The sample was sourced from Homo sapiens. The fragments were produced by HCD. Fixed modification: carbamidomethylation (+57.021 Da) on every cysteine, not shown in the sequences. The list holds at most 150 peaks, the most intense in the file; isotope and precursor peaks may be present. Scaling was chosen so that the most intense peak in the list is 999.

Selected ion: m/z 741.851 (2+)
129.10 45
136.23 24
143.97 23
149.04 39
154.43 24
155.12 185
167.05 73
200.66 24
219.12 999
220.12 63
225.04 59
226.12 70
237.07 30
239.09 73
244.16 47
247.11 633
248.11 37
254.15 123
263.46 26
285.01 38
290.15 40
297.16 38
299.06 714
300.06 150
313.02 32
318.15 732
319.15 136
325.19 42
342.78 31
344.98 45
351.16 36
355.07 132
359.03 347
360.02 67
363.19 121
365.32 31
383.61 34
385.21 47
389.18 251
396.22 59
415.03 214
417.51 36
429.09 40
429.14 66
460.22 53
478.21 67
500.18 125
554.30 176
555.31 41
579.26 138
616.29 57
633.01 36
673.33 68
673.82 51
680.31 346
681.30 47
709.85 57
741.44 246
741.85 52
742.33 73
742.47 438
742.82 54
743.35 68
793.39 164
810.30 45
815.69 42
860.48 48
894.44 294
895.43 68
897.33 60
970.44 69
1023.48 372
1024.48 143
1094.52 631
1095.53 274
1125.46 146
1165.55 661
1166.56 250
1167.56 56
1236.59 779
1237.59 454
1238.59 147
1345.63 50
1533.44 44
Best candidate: M[+15.9949]VAAAETITTDSEK
Confidence: 0.99
Modified residues: oxidation on M1; Calculated monoisotopic mass: 1481.6919 Da; Observed mass: 1481.687 Da
Fragment ions: y3 363.19 | y4 478.21 | y5 579.26 | y6 680.31 | y7 793.39 | y8 894.44 | y9 1023.48 | y10 1094.52 | y11 1165.55 | y12 1236.59 | b2 247.11 | b3 318.15 | b4 389.18 | b5 460.22 | y1-H2O 129.10 | b3-CH4SO 254.15 | b4-CH4SO 325.19 | b5-CH4SO 396.22 | a2 219.12 | a3 290.15 | p-CH4SO 2+ 709.85 | p 2+ 741.85 | a2 isotope 220.12 | b2 isotope 248.11 | b3 isotope 319.15 | y9 isotope 1024.48 | y10 isotope 1095.53 | y11 isotope 1166.56 | y11 2nd isotope 1167.56 | y12 isotope 1237.59 | y12 2nd isotope 1238.59